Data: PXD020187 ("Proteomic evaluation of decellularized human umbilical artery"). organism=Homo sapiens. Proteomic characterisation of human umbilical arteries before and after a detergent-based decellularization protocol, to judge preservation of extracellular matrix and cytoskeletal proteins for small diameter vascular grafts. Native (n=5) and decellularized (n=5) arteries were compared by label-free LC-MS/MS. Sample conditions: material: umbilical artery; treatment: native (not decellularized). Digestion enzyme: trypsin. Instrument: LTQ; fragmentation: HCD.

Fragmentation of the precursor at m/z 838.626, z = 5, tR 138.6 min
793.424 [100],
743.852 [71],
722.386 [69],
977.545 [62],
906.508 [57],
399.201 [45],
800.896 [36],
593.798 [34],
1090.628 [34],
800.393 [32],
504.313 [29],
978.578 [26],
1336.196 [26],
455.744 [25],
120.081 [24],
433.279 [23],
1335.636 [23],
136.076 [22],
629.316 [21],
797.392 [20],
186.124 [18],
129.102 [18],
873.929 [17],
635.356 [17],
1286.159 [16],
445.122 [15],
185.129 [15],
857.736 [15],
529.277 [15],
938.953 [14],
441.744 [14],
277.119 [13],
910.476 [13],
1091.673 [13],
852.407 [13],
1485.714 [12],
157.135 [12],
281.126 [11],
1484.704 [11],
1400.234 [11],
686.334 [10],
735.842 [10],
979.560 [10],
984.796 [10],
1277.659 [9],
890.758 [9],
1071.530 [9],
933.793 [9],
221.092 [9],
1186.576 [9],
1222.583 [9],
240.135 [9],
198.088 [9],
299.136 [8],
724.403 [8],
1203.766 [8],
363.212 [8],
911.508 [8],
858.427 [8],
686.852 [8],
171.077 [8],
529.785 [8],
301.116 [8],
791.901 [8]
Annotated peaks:
y(3)	433.279
y(4)	504.313
y(5)	635.356
y(6)	722.386
y(7)	793.424
y(8)	906.508
y(9)	977.545
y(10)	1090.628
b(2)	221.092
b(7)	797.392
b(7)++	399.201
b(8)	910.476
b(8)++	455.744
b(9)++	529.277
b(10)++	593.798
b(11)++	629.316
b(12)++	686.334
b(13)++	743.852
b(14)++	800.393
b(15)++	873.929
b(22)+++	857.736
b(23)++	1335.636
b(23)+++	890.758
b(28)+++	1071.530
y(1)-H2O	129.102
b(26)-H2O++	1484.704
int. LA-CO	157.135
int. LA	185.129
int. FE	277.119
int. AND	301.116
int. KPH	363.212
immonium F	120.081
immonium Y	136.076
b(14)++ isotope	800.896
Best match: YGVKPHDIFEANDLFENTNHTQVQSTLLALASMAK(cam)TK (confidence 70%)
Neutral mass: 4188.094 Da